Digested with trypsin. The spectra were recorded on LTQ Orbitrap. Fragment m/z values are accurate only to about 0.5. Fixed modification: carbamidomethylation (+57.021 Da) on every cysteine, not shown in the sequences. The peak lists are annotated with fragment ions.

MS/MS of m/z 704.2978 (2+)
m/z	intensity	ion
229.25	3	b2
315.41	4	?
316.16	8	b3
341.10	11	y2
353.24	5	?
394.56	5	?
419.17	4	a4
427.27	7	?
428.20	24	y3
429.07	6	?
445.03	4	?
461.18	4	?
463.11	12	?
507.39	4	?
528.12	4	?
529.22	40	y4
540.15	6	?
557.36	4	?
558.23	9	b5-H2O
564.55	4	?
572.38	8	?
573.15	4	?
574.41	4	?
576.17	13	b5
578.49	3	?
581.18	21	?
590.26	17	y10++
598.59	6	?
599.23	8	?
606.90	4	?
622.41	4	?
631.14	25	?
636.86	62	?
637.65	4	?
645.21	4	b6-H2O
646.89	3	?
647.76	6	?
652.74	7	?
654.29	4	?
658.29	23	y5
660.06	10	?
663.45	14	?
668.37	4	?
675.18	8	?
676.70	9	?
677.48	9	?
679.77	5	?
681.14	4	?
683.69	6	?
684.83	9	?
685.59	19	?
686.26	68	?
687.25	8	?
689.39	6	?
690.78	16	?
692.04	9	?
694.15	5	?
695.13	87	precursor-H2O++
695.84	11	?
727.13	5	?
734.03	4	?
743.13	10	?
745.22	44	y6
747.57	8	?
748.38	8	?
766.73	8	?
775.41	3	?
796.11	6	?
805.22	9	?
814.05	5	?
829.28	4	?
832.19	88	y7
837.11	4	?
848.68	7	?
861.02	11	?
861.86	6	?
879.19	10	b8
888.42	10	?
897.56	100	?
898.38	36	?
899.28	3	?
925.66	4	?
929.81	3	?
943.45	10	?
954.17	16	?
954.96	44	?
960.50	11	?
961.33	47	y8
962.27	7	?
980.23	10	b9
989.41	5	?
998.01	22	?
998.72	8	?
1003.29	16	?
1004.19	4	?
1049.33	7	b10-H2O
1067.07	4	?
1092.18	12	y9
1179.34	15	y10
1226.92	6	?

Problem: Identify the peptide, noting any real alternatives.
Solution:
1) LDSMESSETSCR(+6) (0.99)